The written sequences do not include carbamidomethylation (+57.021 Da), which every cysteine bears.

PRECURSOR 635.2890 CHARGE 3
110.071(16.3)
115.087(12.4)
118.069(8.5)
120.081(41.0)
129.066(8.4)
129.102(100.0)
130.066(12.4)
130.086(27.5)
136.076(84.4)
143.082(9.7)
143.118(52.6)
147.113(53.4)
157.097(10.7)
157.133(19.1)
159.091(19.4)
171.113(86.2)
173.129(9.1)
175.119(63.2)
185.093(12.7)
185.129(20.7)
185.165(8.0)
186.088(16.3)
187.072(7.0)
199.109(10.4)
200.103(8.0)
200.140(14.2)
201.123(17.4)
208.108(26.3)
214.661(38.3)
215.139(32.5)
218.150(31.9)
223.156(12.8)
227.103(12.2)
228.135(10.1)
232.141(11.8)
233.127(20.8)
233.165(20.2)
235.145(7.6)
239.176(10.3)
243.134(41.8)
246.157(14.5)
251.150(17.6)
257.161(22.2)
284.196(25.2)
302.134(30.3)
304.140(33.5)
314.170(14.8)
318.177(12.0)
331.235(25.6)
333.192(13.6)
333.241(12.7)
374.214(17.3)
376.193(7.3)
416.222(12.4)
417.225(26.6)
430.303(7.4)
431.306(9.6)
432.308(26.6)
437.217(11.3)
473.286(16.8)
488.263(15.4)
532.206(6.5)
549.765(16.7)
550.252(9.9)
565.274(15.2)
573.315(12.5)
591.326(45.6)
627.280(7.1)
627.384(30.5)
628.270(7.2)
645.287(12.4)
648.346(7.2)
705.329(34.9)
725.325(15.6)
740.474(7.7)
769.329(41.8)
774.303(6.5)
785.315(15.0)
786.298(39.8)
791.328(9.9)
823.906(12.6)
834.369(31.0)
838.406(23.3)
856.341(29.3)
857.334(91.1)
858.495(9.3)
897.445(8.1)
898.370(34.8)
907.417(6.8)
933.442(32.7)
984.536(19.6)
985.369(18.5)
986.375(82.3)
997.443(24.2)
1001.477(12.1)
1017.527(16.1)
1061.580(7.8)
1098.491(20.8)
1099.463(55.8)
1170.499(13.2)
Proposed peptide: SSENNLYVVEGM[Oxidation]QFDR (prob. 0.99)
Modifications: oxidation on M12; Elemental formula: C80H122N22O30S; Theoretical neutral mass: 1902.8418 Da; Matched intensity: 19%; Protein match: RuBisCO large subunit-binding protein subunit beta, chloroplastic (LOC100837414, I1H1D0); Species: Brachypodium distachyon; Neutral mass: 1902.845 Da
Interpreted peaks: [(120.08, "imm(F)"), (136.08, "imm(Y)"), (175.12, "y1"), (437.22, "y3"), (532.21, "b5"), (565.27, "y4"), (627.28, "b6-H2O"), (628.27, "b6-NH3"), (645.29, "b6"), (705.33, "y6-CH4SO"), (769.33, "y6"), (791.33, "b7-NH3"), (898.37, "y7"), (907.42, "b8"), (933.44, "y8-CH4SO"), (997.44, "y8")]

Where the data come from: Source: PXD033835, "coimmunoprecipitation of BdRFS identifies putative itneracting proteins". The analysed material came from Brachypodium distachyon. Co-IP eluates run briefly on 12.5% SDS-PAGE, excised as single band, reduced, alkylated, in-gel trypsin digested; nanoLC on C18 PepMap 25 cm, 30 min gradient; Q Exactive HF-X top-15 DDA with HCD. Conditions of this sample: material: leaf; health: healthy; extract: co-immunoprecipitation eluate, in-gel trypsin digest. enzyme=trypsin. Processing: isotope clusters collapsed and converted to charge 1; other peaks left as measured.